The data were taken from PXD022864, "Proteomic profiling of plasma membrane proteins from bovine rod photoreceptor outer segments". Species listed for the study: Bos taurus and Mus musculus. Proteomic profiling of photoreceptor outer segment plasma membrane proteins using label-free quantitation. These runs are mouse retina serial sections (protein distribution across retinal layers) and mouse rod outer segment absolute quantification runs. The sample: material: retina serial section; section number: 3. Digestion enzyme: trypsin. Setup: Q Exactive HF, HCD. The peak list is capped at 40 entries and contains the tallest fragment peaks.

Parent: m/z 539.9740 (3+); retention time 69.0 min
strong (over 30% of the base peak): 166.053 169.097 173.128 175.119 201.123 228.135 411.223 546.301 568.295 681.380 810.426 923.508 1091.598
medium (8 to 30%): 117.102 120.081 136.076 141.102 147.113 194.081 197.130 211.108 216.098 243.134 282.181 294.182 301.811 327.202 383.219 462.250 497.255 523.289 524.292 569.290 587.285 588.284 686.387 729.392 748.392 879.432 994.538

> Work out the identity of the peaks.
175.119 (y1) | 383.219 (y3) | 497.255 (y4) | 568.295 (y5) | 681.380 (y6) | 810.426 (y7) | 923.508 (y8) | 994.538 (y9) | 1091.598 (y10) | 546.301 (y10++) | 228.135 (b2) | 211.108 (b2-NH3) | 411.223 (b4-NH3) | 141.102 (internal-PA-CO) | 169.097 (internal-PA) | 173.128 (internal-SI-CO) | 197.130 (internal-VP) | 201.123 (internal-SI) | 216.098 (internal-QS) | 243.134 (internal-LE) | 282.181 (internal-PAL)

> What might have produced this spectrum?
VQSIVPALEIANAHR - near certain

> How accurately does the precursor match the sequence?
The calculated value is m/z 539.9739, and the resulting error is +0.2 ppm.

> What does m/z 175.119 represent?
The peak at m/z 175.119 belongs to y1, i.e. the last residue (R), charge 1+.

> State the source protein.
60 kDa heat shock protein, mitochondrial (HSPD1, P31081, Bos taurus), residues 254 to 268 (other genes whose proteins hold it: 1).